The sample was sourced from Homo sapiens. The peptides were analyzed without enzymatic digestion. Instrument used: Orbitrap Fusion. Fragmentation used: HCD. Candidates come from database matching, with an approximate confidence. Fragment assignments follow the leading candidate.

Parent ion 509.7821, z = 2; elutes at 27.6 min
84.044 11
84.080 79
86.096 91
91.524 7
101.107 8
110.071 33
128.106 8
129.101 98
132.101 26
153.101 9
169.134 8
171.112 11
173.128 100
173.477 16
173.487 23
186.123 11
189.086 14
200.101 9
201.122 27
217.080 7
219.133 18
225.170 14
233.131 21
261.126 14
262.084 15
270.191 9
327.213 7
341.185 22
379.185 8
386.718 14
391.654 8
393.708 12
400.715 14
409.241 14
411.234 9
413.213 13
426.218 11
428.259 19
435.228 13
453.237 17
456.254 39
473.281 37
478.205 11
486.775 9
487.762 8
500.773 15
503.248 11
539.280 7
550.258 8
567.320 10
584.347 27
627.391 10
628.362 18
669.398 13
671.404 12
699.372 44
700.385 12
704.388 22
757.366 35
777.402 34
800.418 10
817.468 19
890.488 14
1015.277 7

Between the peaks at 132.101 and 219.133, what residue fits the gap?
The residue matching the gap of 87.032 is serine (S), residue mass 87.032.

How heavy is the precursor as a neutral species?
Take the m/z, subtract 1.00728, multiply what remains by 2, and you get 1017.550 Da.

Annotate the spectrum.
132.101 = y1, 219.133 = y2, 270.191 = b2, 327.213 = b3, 456.254 = b4, 584.347 = b5, 699.372 = b6, 800.418 = b7, 400.715 = b7 2+, 201.122 = y2-H2O, 567.320 = b5-NH3, 341.185 = b6-H2O 2+, 435.228 = b8-H2O 2+, 428.259 = a4, 500.773 = prec-H2O 2+, 84.044 = imm(E-H2O), 84.080 = imm(K-NH3), 86.096 = imm(L/I), 101.107 = imm(K)

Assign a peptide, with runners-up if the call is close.
RLGEKDTSL
Assignment confidence: 0.99
Could also be: none in contention

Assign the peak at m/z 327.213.
Peak at m/z 327.213, assigned b3: the first 3 residues (RLG), charge 1+.